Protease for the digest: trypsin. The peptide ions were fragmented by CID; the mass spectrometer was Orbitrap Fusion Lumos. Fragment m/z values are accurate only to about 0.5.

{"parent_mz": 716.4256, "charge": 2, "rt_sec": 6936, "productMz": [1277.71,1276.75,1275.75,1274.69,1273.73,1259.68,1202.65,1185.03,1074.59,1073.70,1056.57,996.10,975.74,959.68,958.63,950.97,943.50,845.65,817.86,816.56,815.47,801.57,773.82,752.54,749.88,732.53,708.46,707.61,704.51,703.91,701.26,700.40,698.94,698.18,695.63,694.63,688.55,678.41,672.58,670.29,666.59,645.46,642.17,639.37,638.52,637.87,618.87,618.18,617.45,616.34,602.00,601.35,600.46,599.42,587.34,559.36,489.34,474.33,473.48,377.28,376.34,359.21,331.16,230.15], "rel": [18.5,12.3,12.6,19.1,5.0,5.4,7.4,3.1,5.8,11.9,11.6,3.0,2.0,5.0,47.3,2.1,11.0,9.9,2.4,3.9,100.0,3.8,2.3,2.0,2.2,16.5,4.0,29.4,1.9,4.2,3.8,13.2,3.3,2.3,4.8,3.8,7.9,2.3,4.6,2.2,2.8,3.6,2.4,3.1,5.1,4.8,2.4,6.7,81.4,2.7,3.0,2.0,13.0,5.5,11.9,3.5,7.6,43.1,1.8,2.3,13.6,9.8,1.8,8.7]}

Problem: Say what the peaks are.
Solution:
- a1, 331.16
- b1, 359.21
- y1, 376.34
- y1 M+1, 377.28
- b2, 474.33
- y2, 489.34
- a3, 559.36
- b3, 587.34
- y3-18, 599.42
- y3-17, 600.46
- y3-17 M+1, 601.35
- y3, 617.45
- b4, 700.40
- b4 M+1, 701.26
- parent-18^2, 707.61
- y4, 732.53
- b5, 815.47
- b5 M+1, 816.56
- y5, 845.65
- b6, 943.50
- y6, 958.63
- y6 M+1, 959.68
- b7, 1056.57
- y7, 1073.70
- y7 M+1, 1074.59

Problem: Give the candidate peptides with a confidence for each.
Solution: {"[+229.1629]-EDLLDQLK[+229.1629]": "99%"}

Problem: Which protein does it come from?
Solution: NF-kappa-B-repressing factor (NKRF, O15226), residues 667 to 674.

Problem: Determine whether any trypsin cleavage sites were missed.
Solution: No missed sites.